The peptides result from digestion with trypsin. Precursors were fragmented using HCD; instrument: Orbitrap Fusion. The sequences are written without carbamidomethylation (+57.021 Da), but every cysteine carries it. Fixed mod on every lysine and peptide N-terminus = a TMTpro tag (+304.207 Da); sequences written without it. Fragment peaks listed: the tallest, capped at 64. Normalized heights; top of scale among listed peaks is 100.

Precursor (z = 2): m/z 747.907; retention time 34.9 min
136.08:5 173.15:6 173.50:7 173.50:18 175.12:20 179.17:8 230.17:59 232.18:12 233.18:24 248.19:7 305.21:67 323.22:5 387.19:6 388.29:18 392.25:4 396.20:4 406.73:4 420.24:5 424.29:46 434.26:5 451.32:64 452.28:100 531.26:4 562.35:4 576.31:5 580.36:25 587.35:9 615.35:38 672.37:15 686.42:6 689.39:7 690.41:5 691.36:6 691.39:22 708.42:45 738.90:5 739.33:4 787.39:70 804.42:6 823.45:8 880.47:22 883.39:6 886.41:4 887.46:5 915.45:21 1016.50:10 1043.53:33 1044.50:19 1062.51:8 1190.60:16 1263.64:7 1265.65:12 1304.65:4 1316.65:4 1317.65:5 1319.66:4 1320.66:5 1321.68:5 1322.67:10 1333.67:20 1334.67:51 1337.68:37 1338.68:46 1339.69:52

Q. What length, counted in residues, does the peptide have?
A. 7 amino acid residues.

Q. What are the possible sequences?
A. FYGDQEK
Confidence: 99%

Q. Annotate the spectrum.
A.
imm. Y 136.08
tag ion 305.21
a1 424.29
y1 451.32
b1 452.28
y2-18 562.35
y2 580.36
a2 587.35
b2 615.35
b3 672.37
y3-18 690.41
y3-17 691.39
y3 708.42
prec-18^2 738.90
b4 787.39
y4 823.45
y5 880.47
a5 887.46
b5 915.45
a6 1016.50
y6 1043.53
b6 1044.50

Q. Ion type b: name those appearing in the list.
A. b1, b2, b3, b4, b5 and b6.

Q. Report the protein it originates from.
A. Calreticulin (Calr, P18418), residues 56 to 62.

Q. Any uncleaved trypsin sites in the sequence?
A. Zero missed sites.

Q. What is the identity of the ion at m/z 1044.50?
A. m/z 1044.50 is b6: the first 6 residues (FYGDQE), charge 1+.